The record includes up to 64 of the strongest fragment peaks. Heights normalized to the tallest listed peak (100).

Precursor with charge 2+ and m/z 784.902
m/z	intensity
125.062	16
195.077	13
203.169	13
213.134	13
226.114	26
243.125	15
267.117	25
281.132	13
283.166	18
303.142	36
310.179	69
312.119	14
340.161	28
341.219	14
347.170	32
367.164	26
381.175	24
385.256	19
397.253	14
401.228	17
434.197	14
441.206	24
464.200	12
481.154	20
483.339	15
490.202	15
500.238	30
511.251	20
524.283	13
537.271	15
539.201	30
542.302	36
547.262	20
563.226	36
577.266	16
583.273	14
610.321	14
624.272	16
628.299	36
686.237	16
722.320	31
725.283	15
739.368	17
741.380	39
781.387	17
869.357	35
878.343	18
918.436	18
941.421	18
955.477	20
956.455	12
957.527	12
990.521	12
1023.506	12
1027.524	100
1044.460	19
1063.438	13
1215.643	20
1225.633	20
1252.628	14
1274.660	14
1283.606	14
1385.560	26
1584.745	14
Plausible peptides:
#1 DPSVTQLTNAPQGGLA, probability 90%
PTMs: none
Formula: C66H109N19O25
Monoisotopic mass: 1567.7842 Da
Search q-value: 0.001
Source protein: Secretory carrier-associated membrane protein 2 (SCAMP2, O15127)
Residues: 20-35
Precursor neutral mass: 1567.789 Da
Peak identities:
y6: 542.30
b5: 500.24
b6: 628.30
b7: 741.38
b9: 956.46
b10: 1027.52
b12: 1252.63
b2-H2O: 195.08
b4-H2O: 381.18

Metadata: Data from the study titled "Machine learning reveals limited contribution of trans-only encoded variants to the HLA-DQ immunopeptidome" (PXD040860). The biological material was derived from Homo sapiens. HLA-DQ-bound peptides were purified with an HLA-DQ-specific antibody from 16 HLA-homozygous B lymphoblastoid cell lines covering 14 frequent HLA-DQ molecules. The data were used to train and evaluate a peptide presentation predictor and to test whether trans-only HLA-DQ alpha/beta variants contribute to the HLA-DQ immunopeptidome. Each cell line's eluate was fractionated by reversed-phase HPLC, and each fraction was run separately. Recorded for this sample: run type: fraction series; strain: IHW09052; material: HLA-homozygous B lymphoblastoid cells; medium: RPMI with 15% fetal bovine serum and sodium pyruvate; extract: HLA-DQ-bound peptides (SPVL3 antibody affinity eluate); fraction: RP-HPLC fraction 20. Sample preparation did not include digestion with a protease. Instrument: TripleTOF 5600.